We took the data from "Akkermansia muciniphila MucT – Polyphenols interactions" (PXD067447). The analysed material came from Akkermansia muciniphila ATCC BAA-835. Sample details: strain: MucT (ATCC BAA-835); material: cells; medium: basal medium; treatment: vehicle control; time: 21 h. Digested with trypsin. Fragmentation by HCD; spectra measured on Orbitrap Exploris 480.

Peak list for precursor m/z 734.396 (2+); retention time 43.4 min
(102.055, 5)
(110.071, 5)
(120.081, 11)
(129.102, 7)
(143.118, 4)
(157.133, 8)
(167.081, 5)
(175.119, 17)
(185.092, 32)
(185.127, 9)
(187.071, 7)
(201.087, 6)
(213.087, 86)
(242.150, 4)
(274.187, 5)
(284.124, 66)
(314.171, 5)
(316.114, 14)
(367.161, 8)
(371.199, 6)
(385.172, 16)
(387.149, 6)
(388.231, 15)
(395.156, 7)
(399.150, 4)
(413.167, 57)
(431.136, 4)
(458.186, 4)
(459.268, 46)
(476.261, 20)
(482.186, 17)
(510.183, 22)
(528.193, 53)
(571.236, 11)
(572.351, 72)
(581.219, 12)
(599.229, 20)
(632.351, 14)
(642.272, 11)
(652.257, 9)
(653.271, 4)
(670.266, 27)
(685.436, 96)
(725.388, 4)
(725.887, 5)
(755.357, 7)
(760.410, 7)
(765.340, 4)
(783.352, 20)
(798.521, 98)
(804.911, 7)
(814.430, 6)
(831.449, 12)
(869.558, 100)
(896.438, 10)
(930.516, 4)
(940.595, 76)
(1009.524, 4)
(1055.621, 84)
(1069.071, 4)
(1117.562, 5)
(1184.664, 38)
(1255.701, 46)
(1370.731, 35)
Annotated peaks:
* 175.12 = y1 +R
* 274.19 = y2 +V
* 388.23 = y3 +N
* 459.27 = y4 +A
* 572.35 = y5 +L
* 685.44 = y6 +L
* 798.52 = y7 +L
* 869.56 = y8 +A
* 940.60 = y9 +A
* 1055.62 = y10 +D
* 1184.66 = y11 +E
* 1255.70 = y12 +A
* 1370.73 = y13 +D
* 213.09 = b2 +PD
* 284.12 = b3 +A
* 413.17 = b4 +E
* 528.19 = b5 +D
* 599.23 = b6 +A
* 670.27 = b7 +A
* 783.35 = b8 +L
* 896.44 = b9 +L
* 1009.52 = b10 +L
* 395.16 = b4-H2O
* 510.18 = b5-H2O
* 581.22 = b6-H2O
* 652.26 = b7-H2O
* 765.34 = b8-H2O
* 185.09 = a2
* 385.17 = a4
* 571.24 = a6
* 642.27 = a7
* 755.36 = a8
* 725.39 = parent-H2O++
* 725.89 = parent-NH3++
* 157.13 = int(AL-CO)
* 185.13 = int(AL)
* 187.07 = int(DA)
* 201.09 = int(AE)
* 316.11 = int(DAE)
* 387.15 = int(AEDA)
* 102.06 = E immonium
Leading candidate: PDAEDAALLLANVR
Estimated confidence: very high, 99%
Chemical formula: C63H106N18O22
Share of listed intensity explained: 88%
Bonds covered: 13 of 13
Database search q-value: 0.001
From protein: Uncharacterized protein (Amuc_0126, B2ULS6)
Protein positions: 376-389
Organism: Akkermansia muciniphila
Observed mass: 1466.777 Da
Termini: one end was not made by the enzyme
Residues whose order the peaks leave open: none